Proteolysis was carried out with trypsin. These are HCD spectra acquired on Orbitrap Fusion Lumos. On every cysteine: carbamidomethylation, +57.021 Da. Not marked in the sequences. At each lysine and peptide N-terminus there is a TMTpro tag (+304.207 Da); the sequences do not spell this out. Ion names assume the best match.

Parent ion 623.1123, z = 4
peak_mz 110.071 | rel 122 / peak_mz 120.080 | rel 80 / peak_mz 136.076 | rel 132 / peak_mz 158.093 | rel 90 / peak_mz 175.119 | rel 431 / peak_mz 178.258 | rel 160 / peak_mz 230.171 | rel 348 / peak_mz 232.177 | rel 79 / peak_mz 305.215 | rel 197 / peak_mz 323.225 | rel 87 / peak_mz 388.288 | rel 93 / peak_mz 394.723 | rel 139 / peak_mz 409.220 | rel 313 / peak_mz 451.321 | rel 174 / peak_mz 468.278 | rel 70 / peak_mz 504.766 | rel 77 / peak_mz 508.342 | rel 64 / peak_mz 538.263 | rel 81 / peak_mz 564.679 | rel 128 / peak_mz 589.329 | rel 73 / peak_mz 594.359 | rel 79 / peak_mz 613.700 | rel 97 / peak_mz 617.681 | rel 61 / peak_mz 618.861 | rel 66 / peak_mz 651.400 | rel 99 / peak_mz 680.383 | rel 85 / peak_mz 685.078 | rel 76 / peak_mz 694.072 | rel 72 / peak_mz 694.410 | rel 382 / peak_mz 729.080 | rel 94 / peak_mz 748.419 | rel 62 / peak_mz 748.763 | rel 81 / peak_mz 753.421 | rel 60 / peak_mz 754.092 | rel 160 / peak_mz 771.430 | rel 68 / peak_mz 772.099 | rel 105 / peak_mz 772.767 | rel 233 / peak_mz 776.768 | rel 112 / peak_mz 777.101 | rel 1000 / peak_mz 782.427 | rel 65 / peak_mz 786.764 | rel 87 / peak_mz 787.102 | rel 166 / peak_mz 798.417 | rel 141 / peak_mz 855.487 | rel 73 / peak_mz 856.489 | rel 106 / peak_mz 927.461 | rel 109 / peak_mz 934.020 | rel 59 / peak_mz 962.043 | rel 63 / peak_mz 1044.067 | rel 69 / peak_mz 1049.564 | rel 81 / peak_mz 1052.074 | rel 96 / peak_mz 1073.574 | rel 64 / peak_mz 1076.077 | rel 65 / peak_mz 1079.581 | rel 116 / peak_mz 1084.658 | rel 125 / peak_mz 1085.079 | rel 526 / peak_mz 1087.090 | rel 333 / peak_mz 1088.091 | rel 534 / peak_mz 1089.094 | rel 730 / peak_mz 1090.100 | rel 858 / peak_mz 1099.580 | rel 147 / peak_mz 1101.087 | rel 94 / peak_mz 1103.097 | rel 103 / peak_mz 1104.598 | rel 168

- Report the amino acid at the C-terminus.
  Arginine, written R.

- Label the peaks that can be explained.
  120.08 → immonium F
136.08 → immonium Y
158.09 → y1-NH3
175.12 → y1
305.22 → tag ion
409.22 → y3
468.28 → b1
538.26 → y4
564.68 → b6(3+)
613.70 → b7(3+)
618.86 → precursor-NH3(4+)
651.40 → b8(3+)
680.38 → y8(2+)
694.41 → b9(3+)
748.76 → b10(3+)
798.42 → y6
927.46 → y7

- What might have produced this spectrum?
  {"YKTEKEFLEYAR": "secure"}

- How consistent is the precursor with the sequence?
  The calculated m/z equals 623.1110; accordingly, the error equals +2.1 ppm.

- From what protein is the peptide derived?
  Large ribosomal subunit protein mL45 (Mrpl45, Q9D0Q7), residues 50 to 61.

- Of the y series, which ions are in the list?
  y1, y3, y4, y6, y7 and y8.

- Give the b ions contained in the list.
  b1, b6, b7, b8, b9 and b10.